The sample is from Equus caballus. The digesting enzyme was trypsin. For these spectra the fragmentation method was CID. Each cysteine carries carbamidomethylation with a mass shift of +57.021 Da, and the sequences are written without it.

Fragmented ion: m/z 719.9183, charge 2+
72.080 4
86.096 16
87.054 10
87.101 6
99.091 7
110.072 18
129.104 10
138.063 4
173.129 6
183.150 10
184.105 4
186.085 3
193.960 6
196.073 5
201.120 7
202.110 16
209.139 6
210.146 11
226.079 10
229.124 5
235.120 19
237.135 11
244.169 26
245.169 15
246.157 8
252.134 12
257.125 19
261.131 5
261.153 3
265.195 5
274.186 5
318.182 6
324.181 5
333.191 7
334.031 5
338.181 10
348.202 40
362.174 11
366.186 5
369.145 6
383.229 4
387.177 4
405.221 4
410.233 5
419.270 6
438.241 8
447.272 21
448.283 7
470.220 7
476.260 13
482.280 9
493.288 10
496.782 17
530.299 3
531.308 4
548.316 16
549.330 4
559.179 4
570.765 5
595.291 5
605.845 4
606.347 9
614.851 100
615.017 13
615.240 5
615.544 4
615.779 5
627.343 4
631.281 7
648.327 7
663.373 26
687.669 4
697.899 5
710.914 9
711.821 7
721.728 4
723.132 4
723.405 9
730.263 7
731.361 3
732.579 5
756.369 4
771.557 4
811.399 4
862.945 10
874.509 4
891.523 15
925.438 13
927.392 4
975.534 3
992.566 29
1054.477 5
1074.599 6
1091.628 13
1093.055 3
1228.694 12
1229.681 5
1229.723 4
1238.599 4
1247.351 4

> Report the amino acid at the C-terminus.
R = arginine.

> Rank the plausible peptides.
  LPHVTPAQIVHAR (confidence 99%)

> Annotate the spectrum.
imm V 72.08
imm L/I 86.10
imm H 110.07
a2 183.15
int. HV-CO 209.14
int. PH 235.12
int. HV 237.14
y2 246.16
int. HVT 338.18
b3 348.20
y3-NH3 366.19
b4 447.27
y4 482.28
y9²⁺ 496.78
b5-H2O 530.30
b5 548.32
y11-H2O²⁺ 605.85
y11-NH3²⁺ 606.35
y11²⁺ 614.85
y12²⁺ 663.37
p-H2O²⁺ 710.91
y8 891.52
y9-NH3 975.53
y9 992.57
y10-NH3 1074.60
y10 1091.63
y11 1228.69

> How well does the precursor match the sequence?
The computed m/z is 719.9175; the error is therefore +1.1 ppm.

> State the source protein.
Radial spoke head 6 homolog A (RSPH6A, A0A5F5PIM7), residues 404 to 416.